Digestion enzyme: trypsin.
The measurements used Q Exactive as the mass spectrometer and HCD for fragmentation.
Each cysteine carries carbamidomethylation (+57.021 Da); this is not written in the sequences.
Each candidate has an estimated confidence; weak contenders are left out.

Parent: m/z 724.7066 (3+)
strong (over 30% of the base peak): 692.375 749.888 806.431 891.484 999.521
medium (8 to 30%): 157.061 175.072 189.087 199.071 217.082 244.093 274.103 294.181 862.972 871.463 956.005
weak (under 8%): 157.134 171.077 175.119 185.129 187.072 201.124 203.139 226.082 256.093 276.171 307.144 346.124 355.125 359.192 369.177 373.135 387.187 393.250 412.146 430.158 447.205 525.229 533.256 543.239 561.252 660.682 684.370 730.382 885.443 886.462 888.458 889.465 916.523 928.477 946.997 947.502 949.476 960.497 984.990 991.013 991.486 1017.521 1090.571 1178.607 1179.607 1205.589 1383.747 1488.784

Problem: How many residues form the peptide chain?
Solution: The peptide is 20 residues long.

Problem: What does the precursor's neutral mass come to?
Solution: 2171.098 Da = 3 × (m/z − 1.00728).

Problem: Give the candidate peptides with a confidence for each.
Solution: SSSEGLIDPLREGFSGFVFK
Est. probability: 99%
Alternative assignments: none

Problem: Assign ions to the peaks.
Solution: 157.061 b2-H2O, 175.072 b2, 187.072 EG internal, 189.087 SE-CO internal, 199.071 SE-H2O internal, 217.082 SE internal, 244.093 b3-H2O, 256.093 SEG-H2O internal, 274.103 SEG internal, 276.171 y2-H2O, 294.181 y2, 373.135 b4-H2O, 387.187 SEGL internal, 393.250 y3, 430.158 b5-H2O, 533.256 a6, 543.239 b6-H2O, 561.252 b6, 684.370 y6, 692.375 y12^2, 749.888 y13^2, 806.431 y14^2, 862.972 y15^2, 888.458 y8, 889.465 y8+i, 891.484 y16^2, 946.997 y17-H2O^2, 947.502 y17-H2O^2+i, 956.005 y17^2, 991.013 y18-NH3^2, 999.521 y18^2, 1383.747 y12

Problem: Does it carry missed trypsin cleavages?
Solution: missed=1; after R11.

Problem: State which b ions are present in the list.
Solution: b2 and b6.